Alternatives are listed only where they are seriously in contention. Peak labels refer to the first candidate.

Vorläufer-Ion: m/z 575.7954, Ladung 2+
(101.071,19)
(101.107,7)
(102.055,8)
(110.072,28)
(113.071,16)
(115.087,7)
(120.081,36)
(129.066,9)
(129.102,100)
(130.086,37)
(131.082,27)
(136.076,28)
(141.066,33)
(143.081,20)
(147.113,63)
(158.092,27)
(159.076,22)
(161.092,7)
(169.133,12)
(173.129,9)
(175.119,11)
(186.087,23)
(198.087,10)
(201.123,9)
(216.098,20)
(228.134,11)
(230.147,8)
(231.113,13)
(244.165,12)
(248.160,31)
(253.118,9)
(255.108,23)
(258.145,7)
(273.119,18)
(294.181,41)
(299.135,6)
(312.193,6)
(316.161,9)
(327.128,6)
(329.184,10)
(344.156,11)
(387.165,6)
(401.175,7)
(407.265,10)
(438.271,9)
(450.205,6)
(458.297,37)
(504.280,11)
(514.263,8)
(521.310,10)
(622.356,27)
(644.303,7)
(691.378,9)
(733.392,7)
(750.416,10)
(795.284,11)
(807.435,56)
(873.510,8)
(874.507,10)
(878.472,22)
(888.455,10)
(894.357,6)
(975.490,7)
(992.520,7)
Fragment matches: 147.113 y1, 294.181 y2, 407.265 y3, 521.310 y4, 622.356 y5, 750.416 y6, 807.435 y7, 878.472 y8, 992.520 y9, 159.076 b2, 273.119 b3, 344.156 b4, 401.175 b5, 129.102 y1-H2O, 130.086 y1-NH3, 504.280 y4-NH3, 733.392 y6-NH3, 975.490 y9-NH3, 141.066 b2-H2O, 255.108 b3-H2O, 327.128 b4-NH3, 131.082 a2, 316.161 a4, 129.066 AG internal, 158.092 NA-CO internal, 186.087 NA internal, 198.087 TN-H2O internal, 216.098 TN internal, 228.134 NI internal, 329.184 TNI internal, 101.071 imm Q, 101.107 imm K, 120.081 imm F
First choice: GTNAGQTNIFK
Assignment confidence: almost certain
Mods: none
Molecular formula: C49H79N15O17
Error: -1.4 ppm
Share of listed intensity explained: 66%
Protein: RNA helicase (Mtr4, Q9Y134)
Location: 382-392
Organism: Drosophila melanogaster
Observed mass: 1149.576 Da

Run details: Source organism: Drosophila melanogaster. Protease: trypsin. The measurements used Q Exactive as the mass spectrometer and HCD for fragmentation.